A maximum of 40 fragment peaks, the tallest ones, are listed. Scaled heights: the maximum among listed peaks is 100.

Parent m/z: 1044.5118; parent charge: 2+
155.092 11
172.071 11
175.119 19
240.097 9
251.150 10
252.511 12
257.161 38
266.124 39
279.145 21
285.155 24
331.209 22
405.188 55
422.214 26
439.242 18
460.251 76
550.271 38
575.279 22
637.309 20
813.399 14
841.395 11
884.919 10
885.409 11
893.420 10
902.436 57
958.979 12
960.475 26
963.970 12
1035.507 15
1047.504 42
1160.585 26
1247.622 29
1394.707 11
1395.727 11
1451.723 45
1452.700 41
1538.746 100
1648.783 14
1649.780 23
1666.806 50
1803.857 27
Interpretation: (+57.02)-NLHQSGFSLSGTQVDEGVR - 90%
Modified residues: carbamidomethylation on the N-terminus; Calculated monoisotopic mass: 2087.0032 Da; Precursor mass error: +2.8 ppm; Cleavages seen: 14 of 18; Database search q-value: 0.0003; Source protein: Dihydropyrimidinase-related protein 3 (Dpysl3, Q62188); Species: Mus musculus
Ion assignments:
* 172.071 = b1
* 175.119 = y1
* 251.150 = int. LH
* 257.161 = a2
* 266.124 = int. HQ
* 285.155 = b2
* 331.209 = y3
* 405.188 = b3-NH3
* 422.214 = b3
* 460.251 = y4
* 550.271 = b4
* 575.279 = y5
* 637.309 = b5
* 813.399 = a7
* 841.395 = b7
* 893.420 = y17-H2O++
* 902.436 = y17++
* 958.979 = y18++
* 960.475 = y9
* 1035.507 = p-H2O++
* 1047.504 = y10
* 1160.585 = y11
* 1247.622 = y12
* 1394.707 = y13
* 1451.723 = y14
* 1538.746 = y15
* 1648.783 = y16-H2O
* 1649.780 = y16-NH3
* 1666.806 = y16
* 1803.857 = y17

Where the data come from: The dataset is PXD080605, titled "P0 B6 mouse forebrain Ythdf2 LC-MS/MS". Species of origin: Mus musculus. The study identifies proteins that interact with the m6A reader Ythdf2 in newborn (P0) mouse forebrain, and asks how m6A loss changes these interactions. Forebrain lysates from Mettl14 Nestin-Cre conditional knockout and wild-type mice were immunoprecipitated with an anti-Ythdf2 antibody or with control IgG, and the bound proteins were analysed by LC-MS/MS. Protein digestion was performed with trypsin. Acquisition: HCD on Q Exactive Plus.